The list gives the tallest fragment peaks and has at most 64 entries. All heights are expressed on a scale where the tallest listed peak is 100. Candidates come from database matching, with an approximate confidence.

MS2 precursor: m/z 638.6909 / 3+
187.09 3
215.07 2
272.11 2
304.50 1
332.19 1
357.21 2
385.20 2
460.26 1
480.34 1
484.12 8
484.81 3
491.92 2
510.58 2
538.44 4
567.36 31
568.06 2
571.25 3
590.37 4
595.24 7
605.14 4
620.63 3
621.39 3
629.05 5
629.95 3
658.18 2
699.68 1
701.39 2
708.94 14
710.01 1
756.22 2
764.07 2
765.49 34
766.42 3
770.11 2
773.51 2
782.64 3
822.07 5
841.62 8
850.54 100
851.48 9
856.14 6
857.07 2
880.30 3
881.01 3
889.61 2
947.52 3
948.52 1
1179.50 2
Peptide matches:
1. TIGILTK[Label:13C(6)15N(2)]PDLMDR[Label:13C(6)15N(4)]GTEK[Label:13C(6)15N(2)] (confidence 99%)
Precursor error: +0.3 ppm; Protein: Interferon-induced GTP-binding protein Mx2 (MX2, P20592); Location: 289-305; Stretches of unproven order: T6-D9, L10-K17
Assignments: 850.54 (y15(2+)), 765.49 (y13(2+) or b14(2+)), 567.36 (y15(3+)), 708.94 (y12(2+)), 484.12 (y8(2+)), 841.62 (y15-H2O(2+)), 822.07 (y14(2+)), 605.14 (y16(3+)), 187.09 (a2), 947.52 (b9), 215.07 (b2), 948.52 (b9 iso1)

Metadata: The sample is from Homo sapiens. The study searches for cellular proteins that bind the interferon-induced antiviral protein MX2 in human 293T cells. Tagged MX2, MX1, the MX2 R11-13A mutant, GFP or GFP fused to the MX2 amino-terminal domain, or empty vector were over-expressed in cells labelled by 3-plex SILAC, affinity purified, pooled and compared by binding protein ratios. Experimental condition: strain: 293T; material: cell lysate; extract: streptavidin affinity purification. Protein cleavage by trypsin. Spectra from LTQ Orbitrap Velos. Fragments were measured at unit resolution, so match them within 0.5 m/z.